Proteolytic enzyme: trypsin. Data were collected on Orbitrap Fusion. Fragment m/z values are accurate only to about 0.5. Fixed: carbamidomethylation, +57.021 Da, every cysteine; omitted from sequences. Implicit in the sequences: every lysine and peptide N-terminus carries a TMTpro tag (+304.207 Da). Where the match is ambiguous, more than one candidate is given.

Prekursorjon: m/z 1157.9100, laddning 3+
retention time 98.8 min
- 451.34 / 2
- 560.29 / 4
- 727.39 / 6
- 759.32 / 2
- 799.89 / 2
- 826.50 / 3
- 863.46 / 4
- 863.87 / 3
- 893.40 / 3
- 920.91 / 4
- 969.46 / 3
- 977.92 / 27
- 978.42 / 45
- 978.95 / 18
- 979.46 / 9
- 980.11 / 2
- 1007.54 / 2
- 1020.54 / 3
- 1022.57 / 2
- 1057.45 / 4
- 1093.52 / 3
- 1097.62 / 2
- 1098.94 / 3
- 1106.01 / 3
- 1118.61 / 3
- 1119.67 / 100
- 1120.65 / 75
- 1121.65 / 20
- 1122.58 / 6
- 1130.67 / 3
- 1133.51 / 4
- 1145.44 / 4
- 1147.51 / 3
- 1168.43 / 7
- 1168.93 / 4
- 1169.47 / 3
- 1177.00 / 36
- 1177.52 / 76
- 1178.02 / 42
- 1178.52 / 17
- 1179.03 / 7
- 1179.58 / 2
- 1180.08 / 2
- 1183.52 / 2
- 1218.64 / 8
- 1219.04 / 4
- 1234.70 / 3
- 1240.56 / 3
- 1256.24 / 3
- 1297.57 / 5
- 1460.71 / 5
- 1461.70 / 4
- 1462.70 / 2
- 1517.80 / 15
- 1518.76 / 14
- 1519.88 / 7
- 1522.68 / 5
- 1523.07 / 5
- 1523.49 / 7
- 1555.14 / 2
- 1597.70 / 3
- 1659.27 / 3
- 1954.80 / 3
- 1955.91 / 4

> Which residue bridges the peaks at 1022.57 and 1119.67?
The spacing comes out at 97.10. That corresponds to proline (P), residue mass 97.05.

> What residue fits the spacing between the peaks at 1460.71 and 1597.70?
The two peaks differ by 136.99; this matches histidine (H), residue mass 137.06.

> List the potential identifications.
ESELCSSSIYHQNDPWDPPVVFEK (confidence 99%)

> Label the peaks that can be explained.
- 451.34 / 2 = y(1)
- 560.29 / 4 = y(7) 2+
- 727.39 / 6 = y(3)
- 759.32 / 2 = n/a
- 799.89 / 2 = n/a
- 826.50 / 3 = y(4)
- 863.46 / 4 = b(12) 2+
- 863.87 / 3 = n/a
- 893.40 / 3 = n/a
- 920.91 / 4 = n/a
- 969.46 / 3 = n/a
- 977.92 / 27 = n/a
- 978.42 / 45 = b(14) 2+
- 978.95 / 18 = n/a
- 979.46 / 9 = n/a
- 980.11 / 2 = n/a
- 1007.54 / 2 = n/a
- 1020.54 / 3 = n/a
- 1022.57 / 2 = y(6)
- 1057.45 / 4 = n/a
- 1093.52 / 3 = n/a
- 1097.62 / 2 = b(7)
- 1098.94 / 3 = n/a
- 1106.01 / 3 = n/a
- 1118.61 / 3 = n/a
- 1119.67 / 100 = y(7)
- 1120.65 / 75 = y(7) iso1
- 1121.65 / 20 = n/a
- 1122.58 / 6 = n/a
- 1130.67 / 3 = n/a
- 1133.51 / 4 = n/a
- 1145.44 / 4 = n/a
- 1147.51 / 3 = n/a
- 1168.43 / 7 = n/a
- 1168.93 / 4 = n/a
- 1169.47 / 3 = n/a
- 1177.00 / 36 = n/a
- 1177.52 / 76 = b(17) 2+
- 1178.02 / 42 = n/a
- 1178.52 / 17 = n/a
- 1179.03 / 7 = n/a
- 1179.58 / 2 = n/a
- 1180.08 / 2 = n/a
- 1183.52 / 2 = n/a
- 1218.64 / 8 = n/a
- 1219.04 / 4 = n/a
- 1234.70 / 3 = y(8)
- 1240.56 / 3 = n/a
- 1256.24 / 3 = n/a
- 1297.57 / 5 = b(9)
- 1460.71 / 5 = b(10)
- 1461.70 / 4 = b(10) iso1
- 1462.70 / 2 = n/a
- 1517.80 / 15 = y(10)
- 1518.76 / 14 = y(10) iso1
- 1519.88 / 7 = n/a
- 1522.68 / 5 = n/a
- 1523.07 / 5 = n/a
- 1523.49 / 7 = n/a
- 1555.14 / 2 = n/a
- 1597.70 / 3 = b(11)
- 1659.27 / 3 = n/a
- 1954.80 / 3 = b(14)
- 1955.91 / 4 = b(14) iso1

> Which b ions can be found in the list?
b7, b9, b10, b11, b12, b14 and b17.

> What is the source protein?
Amine oxidase (EGK_14339, G7MNG0), residues 633 to 656 (other genes whose proteins hold it: 1).